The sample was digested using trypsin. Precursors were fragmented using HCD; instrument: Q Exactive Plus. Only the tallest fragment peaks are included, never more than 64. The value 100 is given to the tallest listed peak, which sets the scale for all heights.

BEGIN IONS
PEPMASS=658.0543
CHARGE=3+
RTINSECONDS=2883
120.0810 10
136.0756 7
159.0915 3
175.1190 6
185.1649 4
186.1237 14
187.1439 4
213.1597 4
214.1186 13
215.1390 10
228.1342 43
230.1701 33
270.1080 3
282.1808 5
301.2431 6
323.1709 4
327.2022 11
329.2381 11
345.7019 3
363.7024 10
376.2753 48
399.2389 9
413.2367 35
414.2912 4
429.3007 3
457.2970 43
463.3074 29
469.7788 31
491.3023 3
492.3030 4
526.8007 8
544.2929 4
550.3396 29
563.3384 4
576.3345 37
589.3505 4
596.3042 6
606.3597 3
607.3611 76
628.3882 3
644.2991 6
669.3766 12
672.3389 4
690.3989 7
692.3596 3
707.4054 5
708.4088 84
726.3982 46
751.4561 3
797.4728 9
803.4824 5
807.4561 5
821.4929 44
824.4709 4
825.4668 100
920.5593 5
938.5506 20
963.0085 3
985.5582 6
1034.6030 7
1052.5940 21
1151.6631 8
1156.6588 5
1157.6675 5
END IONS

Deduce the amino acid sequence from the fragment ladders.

Neutral mass 1971.141 Da (precursor m/z 658.0543, 3+).

y fragments, read from the C-terminus, starting with one water and one proton (19.018):
y1 376.2753: +357.2575 = K(+229.16)
y2 463.3074: +87.0321 = S
y3 550.3396: +87.0322 = S
y4 607.3611: +57.0215 = G
y5 708.4088: +101.0477 = T
y6 821.4929: +113.0841 = L/I
y7 920.5593: +99.0664 = V
y8 1034.6030: +114.0437 = N
Spacing between the final y ion and MH+: 937.55 = a stretch that the mass alone does not identify

b series, read from the N-terminus, starting from a proton (1.007):
b? 457.2970: +456.2897 = a gap consistent with A + R, or L/I + N, or Q + V, after taking off the terminal +229.16
b? 669.3766: +212.0796 = a gap consistent with D + P
b? 726.3982: +57.0216 = G
b? 825.4668: +99.0686 = V
b? 938.5506: +113.0838 = L/I
b? 1052.5940: +114.0434 = N
b? 1151.6631: +99.0691 = V

So far the sequence reads {456.2897}{212.0796}GVLNVLTGSSK(+229.16), with masses in place of the unread parts. Each L may be isoleucine.

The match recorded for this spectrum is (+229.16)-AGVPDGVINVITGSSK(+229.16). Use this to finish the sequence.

(+229.16)-AGV weighs 456.290, for the gap of 456.2897.
PD weighs 212.080, for the gap of 212.0796.
Its calculated mass is 1971.141 Da, and the precursor gives 1971.141.

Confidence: confident
Fragment assignments: 376.2753: y1, 463.3074: y2, 550.3396: y3, 607.3611: y4, 708.4088: y5, 821.4929: y6, 920.5593: y7, 1034.6030: y8, 457.2970: b3, 669.3766: b5, 726.3982: b6, 825.4668: b7, 938.5506: b8, 1052.5940: b9, 1151.6631: b10, 589.3505: y4-H2O, 690.3989: y5-H2O, 345.7019: y5-H2O^2+, 803.4824: y6-H2O, 807.4561: b7-H2O, 429.3007: a3, 797.4728: a7, 185.1649: internal-VI-CO, 186.1237: internal-NV-CO, 187.1439: internal-IT-CO, 213.1597: internal-VI, 214.1186: internal-NV, 215.1390: internal-IT, 228.1342: internal-IN, 270.1080: internal-PDG, 327.2022: internal-VIN, 596.3042: internal-PDGVIN, 230.1701: tag ion